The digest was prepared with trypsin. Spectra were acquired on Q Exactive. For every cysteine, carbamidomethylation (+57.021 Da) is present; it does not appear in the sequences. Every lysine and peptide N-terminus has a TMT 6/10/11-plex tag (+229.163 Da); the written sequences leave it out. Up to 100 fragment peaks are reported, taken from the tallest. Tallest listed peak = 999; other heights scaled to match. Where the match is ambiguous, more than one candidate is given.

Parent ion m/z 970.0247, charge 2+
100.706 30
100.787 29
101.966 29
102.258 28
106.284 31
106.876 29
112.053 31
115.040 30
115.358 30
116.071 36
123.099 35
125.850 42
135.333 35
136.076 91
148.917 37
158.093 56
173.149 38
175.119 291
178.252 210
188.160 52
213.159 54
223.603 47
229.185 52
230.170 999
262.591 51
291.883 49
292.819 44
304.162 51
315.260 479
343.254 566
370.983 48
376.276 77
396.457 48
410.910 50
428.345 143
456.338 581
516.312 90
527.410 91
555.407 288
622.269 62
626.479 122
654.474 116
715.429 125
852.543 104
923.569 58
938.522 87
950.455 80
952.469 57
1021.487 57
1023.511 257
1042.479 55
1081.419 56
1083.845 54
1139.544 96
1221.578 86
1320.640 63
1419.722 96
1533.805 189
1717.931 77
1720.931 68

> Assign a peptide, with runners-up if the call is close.
* IIVVM[Oxidation]DAYGSELVER 99%

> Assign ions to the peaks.
imm. Y at 136.076, y1-NH3+ at 158.093, y1+ at 175.119, int(IV) at 213.159, intact tag at 230.170, y2+ at 304.162, a1+ at 315.260, b1+ at 343.254, a2+ at 428.345, b2+ at 456.338, y4+ at 516.312, a3+ at 527.410, b3+ at 555.407, a4+ at 626.479, b4+ at 654.474, b6-CH4SO+ at 852.543, y8+ at 952.469, y9+ at 1023.511, y11-CH4SO+ at 1221.578, y12-CH4SO+ at 1320.640

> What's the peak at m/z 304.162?
The signal at m/z 304.162 is annotated y2+: the last 2 residues (ER), charge 1+.